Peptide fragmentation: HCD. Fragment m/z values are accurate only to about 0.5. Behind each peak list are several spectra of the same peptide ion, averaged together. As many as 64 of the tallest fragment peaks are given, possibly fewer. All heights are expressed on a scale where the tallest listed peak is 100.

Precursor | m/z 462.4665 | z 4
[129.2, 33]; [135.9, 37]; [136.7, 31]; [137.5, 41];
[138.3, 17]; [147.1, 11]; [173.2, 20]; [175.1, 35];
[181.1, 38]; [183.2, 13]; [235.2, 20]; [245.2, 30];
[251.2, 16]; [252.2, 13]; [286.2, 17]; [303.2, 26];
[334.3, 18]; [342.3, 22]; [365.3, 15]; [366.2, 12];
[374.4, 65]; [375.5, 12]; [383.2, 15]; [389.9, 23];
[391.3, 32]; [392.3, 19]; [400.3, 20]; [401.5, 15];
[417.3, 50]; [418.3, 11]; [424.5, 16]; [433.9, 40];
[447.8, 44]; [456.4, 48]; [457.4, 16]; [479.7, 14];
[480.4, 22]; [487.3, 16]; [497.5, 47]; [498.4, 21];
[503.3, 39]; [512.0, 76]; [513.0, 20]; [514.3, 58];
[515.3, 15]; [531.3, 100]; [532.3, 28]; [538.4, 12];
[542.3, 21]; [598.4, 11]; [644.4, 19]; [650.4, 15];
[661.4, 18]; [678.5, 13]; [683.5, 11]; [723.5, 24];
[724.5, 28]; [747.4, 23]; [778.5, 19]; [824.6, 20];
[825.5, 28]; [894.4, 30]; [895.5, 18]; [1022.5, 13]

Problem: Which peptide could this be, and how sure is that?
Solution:
1. M(+15.99)PHLHDFQFFNNQR	0.99

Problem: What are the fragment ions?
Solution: 175.1 [y1]; 245.2 [b2]; 286.2 [y2-NH3]; 303.2 [y2]; 374.4 [b6++]; 400.3 [y3-NH3]; 417.3 [y3]; 418.3 [y3 isotope]; 447.8 [b7++]; 512.0 [b8++]; 514.3 [y4-NH3]; 515.3 [y4-NH3 isotope]; 531.3 [y4]; 532.3 [y4 isotope]; 661.4 [y5-NH3]; 678.5 [y5]; 747.4 [b6]; 825.5 [y6]; 894.4 [b7]; 895.5 [b7 isotope]; 1022.5 [b8]

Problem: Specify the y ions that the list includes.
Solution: y1, y2, y3, y4, y5 and y6.

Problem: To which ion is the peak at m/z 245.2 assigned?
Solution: The peak at m/z 245.2 comes from b2, that is, the first 2 residues (MP), charge 1+.

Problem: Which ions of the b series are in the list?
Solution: b2, b6, b7 and b8.